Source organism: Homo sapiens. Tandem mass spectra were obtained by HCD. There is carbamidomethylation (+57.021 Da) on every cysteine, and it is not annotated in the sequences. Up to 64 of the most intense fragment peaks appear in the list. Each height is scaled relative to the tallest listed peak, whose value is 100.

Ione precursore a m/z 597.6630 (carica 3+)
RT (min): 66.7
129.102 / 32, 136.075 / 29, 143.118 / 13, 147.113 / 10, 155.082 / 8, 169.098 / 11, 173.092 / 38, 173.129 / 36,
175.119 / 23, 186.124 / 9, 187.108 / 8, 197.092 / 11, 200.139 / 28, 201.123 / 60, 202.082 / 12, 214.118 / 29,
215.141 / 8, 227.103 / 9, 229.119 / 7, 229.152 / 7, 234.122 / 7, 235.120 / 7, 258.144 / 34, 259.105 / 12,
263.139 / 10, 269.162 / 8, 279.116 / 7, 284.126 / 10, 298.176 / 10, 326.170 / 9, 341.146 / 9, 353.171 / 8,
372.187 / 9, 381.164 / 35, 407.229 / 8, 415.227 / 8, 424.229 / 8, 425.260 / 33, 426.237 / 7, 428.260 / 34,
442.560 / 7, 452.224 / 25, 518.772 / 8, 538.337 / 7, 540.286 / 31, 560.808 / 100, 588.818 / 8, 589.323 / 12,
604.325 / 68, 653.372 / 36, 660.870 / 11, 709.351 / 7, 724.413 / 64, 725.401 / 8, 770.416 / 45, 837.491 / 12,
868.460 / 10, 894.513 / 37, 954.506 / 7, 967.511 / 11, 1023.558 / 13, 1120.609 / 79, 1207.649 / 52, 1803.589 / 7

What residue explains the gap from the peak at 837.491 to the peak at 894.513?
The spacing of 57.022 matches glycine (G), whose residue mass is 57.021.

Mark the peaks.
| m/z | ion |
|---|---|
| 173.129 | internal-IS-CO |
| 175.119 | y1+ |
| 186.124 | a2+ |
| 197.092 | b2-NH3+ |
| 201.123 | internal-IS |
| 202.082 | internal-NS |
| 214.118 | b2+ |
| 227.103 | internal-PE |
| 229.119 | internal-ID |
| 258.144 | internal-SGL |
| 259.105 | internal-NSG |
| 284.126 | b3-NH3+ |
| 298.176 | internal-ISP |
| 341.146 | b4-NH3+ |
| 372.187 | internal-NSGL |
| 425.260 | y3+ |
| 540.286 | y4+ |
| 560.808 | y10++ |
| 604.325 | y11++ |
| 653.372 | y5+ |
| 660.870 | y12++ |
| 724.413 | y6+ |
| 837.491 | y7+ |
| 894.513 | y8+ |
| 1023.558 | y9+ |
| 1120.609 | y10+ |
| 1207.649 | y11+ |

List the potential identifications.
VNSGLISPEGLAIDHIR (confidence 0.99)

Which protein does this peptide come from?
Nidogen-2 (NID2, Q14112), residues 1181 to 1197.

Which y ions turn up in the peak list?
y1, y3, y4, y5, y6, y7, y8, y9, y10, y11 and y12.